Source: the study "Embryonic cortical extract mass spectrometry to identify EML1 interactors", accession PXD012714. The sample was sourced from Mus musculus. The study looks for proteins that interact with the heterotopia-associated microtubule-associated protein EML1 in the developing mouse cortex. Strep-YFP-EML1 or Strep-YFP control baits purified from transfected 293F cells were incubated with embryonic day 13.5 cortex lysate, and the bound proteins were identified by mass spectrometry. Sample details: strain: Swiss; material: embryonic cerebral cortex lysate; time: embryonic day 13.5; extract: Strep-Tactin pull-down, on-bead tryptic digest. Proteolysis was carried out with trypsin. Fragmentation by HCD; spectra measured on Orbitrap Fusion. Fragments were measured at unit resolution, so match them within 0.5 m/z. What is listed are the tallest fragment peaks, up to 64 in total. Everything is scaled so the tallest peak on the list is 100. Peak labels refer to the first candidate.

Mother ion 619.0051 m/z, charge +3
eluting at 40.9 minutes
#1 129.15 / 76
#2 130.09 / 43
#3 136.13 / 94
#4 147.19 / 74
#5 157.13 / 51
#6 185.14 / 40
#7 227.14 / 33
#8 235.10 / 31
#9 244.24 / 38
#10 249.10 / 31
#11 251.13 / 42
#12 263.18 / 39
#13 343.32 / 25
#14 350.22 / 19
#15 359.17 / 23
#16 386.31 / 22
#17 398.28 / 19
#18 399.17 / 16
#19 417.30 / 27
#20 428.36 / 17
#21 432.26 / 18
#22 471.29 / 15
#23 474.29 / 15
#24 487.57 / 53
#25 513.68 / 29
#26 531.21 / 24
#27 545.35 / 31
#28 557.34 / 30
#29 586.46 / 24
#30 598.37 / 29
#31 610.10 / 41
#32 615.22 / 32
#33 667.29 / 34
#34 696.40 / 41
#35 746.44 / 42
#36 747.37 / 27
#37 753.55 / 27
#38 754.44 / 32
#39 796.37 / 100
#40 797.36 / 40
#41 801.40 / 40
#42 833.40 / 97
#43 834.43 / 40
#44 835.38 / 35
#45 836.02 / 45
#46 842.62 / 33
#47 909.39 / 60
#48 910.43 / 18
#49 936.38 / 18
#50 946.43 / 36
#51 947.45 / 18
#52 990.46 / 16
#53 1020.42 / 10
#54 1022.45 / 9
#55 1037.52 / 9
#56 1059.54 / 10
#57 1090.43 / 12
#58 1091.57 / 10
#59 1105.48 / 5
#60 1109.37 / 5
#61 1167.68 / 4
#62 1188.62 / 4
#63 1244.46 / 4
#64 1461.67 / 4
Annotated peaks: y1 +K = 147.19, y3 +WV = 432.26, y6 +EGK = 746.44, y7 +S = 833.40, y7^2+ = 417.30, y8 +I = 946.43, y9 +L = 1059.54, y10 +E = 1188.62, y13^2+ +TSE = 753.55, b2 +HL = 251.13, b3 +V = 350.22, b6 +TSE = 667.29, b7 +E = 796.37, b8 +L = 909.39, b9 +I = 1022.45, b10 +S = 1109.37, y1-18 = 129.15, b7 isotope = 797.36, y7 isotope = 834.43, b8 isotope = 910.43, y8 isotope = 947.45
Candidates, best first:
1. HLVTSEELISEGKWVK (99%)
Mods: none | Matched intensity: 40% | Protein match: ADP-sugar pyrophosphatase (Nudt5, Q9JKX6) | Residues: 14-29 | Observed mass: 1853.993 Da | Order not fixed by the main ion series: H1-L2, T4-E6, E11-K13, W14-V15